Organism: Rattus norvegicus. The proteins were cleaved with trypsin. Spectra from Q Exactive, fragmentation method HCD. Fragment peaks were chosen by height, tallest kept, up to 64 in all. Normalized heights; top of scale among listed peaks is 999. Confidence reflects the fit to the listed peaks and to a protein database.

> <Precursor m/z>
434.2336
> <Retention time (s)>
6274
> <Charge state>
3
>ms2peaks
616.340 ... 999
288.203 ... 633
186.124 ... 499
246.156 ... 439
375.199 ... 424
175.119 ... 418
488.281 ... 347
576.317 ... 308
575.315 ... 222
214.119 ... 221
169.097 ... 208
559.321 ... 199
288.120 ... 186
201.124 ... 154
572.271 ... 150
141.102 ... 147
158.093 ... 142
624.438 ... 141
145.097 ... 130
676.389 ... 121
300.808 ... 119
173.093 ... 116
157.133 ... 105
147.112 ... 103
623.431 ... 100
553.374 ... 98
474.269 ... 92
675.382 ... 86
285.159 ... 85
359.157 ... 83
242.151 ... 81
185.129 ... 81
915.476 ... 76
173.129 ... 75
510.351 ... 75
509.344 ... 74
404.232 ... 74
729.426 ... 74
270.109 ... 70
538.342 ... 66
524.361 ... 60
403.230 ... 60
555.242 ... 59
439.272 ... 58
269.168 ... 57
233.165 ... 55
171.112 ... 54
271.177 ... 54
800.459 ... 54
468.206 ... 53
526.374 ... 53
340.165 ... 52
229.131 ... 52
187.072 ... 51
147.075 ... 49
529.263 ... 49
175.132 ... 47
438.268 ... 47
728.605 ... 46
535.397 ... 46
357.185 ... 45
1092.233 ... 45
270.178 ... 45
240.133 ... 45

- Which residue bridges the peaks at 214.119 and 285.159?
  The gap equals 71.040 and corresponds to alanine (A), which has a residue mass of 71.037.

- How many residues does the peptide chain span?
  A total of 13 residues.

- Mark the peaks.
  int. AT-CO 145.097; int. AL-CO 157.133; y1-NH3 158.093; int. VA 171.112; int. AT 173.093; y1 175.119; int. AL 185.129; a2 186.124; int. DA 187.072; b2 214.119; y2-NH3 229.131; int. ALG 242.151; y2 246.156; int. ATD-H2O 270.109; b3 285.159; int. ATD 288.120; y3-H2O 357.185; int. ATDA 359.157; y3 375.199; y4 488.281; b6-NH3 555.242; y5 559.321; b6 572.271; y6 616.340; y7 729.426; y8 800.459; y9 915.476

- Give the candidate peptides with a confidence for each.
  {"NVATDALGALEAR": "very high"}

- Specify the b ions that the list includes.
  b2, b3 and b6.

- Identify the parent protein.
  Receptor expression-enhancing protein 6 (Reep6, Q5XI60), residues 16 to 28.